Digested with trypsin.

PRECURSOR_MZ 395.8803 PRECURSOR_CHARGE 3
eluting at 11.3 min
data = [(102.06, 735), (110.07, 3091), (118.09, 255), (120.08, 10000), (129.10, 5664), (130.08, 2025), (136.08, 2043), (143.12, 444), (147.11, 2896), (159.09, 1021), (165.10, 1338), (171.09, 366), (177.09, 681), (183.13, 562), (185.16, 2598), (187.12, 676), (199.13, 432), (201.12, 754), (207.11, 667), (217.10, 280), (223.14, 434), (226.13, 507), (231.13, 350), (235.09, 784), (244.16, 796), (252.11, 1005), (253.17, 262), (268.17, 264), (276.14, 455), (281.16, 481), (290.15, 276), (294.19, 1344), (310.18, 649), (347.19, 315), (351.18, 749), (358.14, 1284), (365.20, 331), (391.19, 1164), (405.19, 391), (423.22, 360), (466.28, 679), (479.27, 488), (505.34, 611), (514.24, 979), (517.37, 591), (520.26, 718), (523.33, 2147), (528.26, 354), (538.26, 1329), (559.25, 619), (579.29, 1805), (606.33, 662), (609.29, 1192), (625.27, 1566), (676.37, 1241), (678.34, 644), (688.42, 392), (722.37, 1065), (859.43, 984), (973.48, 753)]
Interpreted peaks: 102.06 (Imm-E), 110.07 (Imm-H), 120.08 (Imm-F), 129.10 (y1-H2O), 147.11 (y1), 294.19 (y2), 310.18 (b3-NH3), 423.22 (y3), 520.26 (b9²⁺), 528.26 (y9-NH3²⁺), 538.26 (y4), 609.29 (y5), 722.37 (y6), 859.43 (y7), 973.48 (y8)
Suggested sequence: LVNHLAN[Deamidated]EFK
How sure: high, 99%
Modified residues: deamidation on N7 | Precursor mass error: +0.1 ppm | Share of listed intensity explained: 46%